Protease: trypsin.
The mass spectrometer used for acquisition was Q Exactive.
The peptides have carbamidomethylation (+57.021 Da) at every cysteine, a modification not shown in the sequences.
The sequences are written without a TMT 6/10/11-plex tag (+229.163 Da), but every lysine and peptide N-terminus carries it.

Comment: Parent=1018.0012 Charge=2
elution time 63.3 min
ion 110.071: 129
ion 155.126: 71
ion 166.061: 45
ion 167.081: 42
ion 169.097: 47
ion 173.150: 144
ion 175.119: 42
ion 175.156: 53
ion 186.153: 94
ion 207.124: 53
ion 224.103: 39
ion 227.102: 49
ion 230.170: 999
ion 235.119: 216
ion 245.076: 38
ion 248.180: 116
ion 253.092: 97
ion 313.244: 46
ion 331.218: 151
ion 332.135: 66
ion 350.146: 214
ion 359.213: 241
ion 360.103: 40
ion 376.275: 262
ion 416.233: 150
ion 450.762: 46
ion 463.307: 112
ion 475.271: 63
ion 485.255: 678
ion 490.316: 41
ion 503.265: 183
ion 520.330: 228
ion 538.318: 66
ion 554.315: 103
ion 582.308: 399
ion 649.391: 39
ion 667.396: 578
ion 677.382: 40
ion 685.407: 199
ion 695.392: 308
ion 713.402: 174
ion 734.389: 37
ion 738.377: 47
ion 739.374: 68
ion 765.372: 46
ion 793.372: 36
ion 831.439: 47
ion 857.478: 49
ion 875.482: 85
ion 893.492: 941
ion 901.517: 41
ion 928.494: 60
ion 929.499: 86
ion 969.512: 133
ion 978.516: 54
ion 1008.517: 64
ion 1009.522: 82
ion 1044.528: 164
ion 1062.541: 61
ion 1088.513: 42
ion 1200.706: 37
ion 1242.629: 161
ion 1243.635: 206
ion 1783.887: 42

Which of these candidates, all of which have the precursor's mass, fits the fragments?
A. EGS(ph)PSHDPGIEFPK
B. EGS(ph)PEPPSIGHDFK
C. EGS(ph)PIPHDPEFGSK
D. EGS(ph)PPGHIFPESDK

Option C. Matching the b and y ions to the spectrum gives 3 for A, 3 for B, 10 for C and 3 for D.

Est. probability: 0.99
Ions assigned:
376.275 y1
463.307 y2
520.330 y3
667.396 y4
893.492 y6
1008.517 y7
1242.629 y9
359.213 b1
416.233 b2
793.372 b5
649.391 y4-H2O
875.482 y6-H2O
485.255 b3-H3PO4
582.308 b4-H3PO4
695.392 b5-H3PO4
929.499 b7-H3PO4
1044.528 b8-H3PO4
331.218 a1
765.372 a5
207.124 internal-PH-CO
227.102 internal-PE
235.119 internal-PH
253.092 internal-HD
350.146 internal-PHD
110.071 imm. H
230.170 intact tag
1243.635 y9 13C